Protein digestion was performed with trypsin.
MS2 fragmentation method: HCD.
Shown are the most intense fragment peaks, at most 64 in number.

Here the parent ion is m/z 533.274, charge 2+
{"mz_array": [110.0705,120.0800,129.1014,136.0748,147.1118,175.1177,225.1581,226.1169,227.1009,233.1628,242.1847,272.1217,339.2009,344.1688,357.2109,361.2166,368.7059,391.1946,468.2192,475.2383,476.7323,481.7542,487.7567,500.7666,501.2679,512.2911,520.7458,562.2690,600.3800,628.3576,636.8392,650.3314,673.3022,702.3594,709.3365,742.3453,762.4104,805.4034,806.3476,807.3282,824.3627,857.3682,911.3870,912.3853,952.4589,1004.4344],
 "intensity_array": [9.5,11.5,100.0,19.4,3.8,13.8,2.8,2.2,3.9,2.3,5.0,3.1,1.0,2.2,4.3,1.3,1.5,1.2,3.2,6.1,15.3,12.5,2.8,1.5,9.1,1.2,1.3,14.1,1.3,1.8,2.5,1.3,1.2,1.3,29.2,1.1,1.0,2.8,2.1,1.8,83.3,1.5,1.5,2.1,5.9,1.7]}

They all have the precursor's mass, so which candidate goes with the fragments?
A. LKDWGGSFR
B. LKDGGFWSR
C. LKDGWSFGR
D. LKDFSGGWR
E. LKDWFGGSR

D (LKDFSGGWR). How many b and y ions does each candidate match? 7 for A, 7 for B, 7 for C, 9 for D and 7 for E.

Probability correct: 99%
Assignments:
824.3627 → y7
709.3365 → y6
476.7323 → y8 2+
562.2690 → y5
175.1177 → y1
120.0800 → immonium F
475.2383 → y4
952.4589 → y8
242.1847 → b2
357.2109 → b3
468.2192 → y8-NH3 2+
225.1581 → b2-NH3
344.1688 → y2-NH3
806.3476 → y7-H2O
391.1946 → internal KDF
339.2009 → b3-H2O